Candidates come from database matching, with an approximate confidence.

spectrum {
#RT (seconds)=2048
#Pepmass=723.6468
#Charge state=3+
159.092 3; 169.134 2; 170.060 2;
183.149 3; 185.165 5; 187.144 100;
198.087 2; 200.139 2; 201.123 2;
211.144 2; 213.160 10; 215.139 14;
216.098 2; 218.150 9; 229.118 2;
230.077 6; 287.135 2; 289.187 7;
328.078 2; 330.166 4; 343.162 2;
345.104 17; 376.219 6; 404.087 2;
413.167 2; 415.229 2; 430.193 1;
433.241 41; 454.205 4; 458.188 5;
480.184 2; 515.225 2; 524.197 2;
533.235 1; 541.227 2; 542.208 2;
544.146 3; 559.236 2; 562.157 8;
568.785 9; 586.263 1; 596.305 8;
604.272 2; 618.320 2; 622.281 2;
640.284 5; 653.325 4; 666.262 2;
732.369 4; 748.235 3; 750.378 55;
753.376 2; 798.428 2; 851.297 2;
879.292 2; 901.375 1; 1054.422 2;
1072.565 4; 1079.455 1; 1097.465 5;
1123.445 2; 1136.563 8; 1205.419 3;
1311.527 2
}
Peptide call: TIDNDLWGTDHC[+47.9847]PGYGSAAK (prob. 90%)
Calculated mass: 2167.9117 Da; Mass error: +3.2 ppm; Matched intensity: 74%; Bond coverage: 12 of 19; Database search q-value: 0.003; Source protein: Pyrophosphate--fructose 6-phosphate 1-phosphotransferase (pfp, A3DCA6); Species: Acetivibrio thermocellus; Measured neutral mass: 2167.919 Da
Fragment assignments: {"y2": 218.150, "y3": 289.187, "y4": 376.219, "y5": 433.241, "y6": 596.305, "y7": 653.325, "y8": 750.378, "y9": 901.375, "y13": 1311.527, "b2": 215.139, "b3": 330.166, "b5": 559.236, "y2-H2O": 200.139, "y2-NH3": 201.123, "y5-H2O": 415.229, "y8-H2O": 732.369, "b5-H2O": 541.227, "b5-NH3": 542.208, "a2": 187.144, "internal GSA-H2O": 198.087, "internal GSA": 216.098, "internal ID": 229.118, "internal DN": 230.077, "internal GSAA": 287.135, "internal IDN": 343.162, "internal DND": 345.104, "internal DHC[+47.9847]": 404.087, "internal IDND": 458.188, "internal PGYGSA": 533.235, "immonium W": 159.092}

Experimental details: Conditions of this sample: organism: SEM1b microbial consortium (Ruminiclostridium thermocellum, Coprothermobacter proteolyticus, Methanothermobacter thermautotrophicus and others); material: cells from culture; medium: spruce cellulose medium; time: 23 h. The digesting enzyme was trypsin. Mass spectrometer Q Exactive, fragmentation HCD.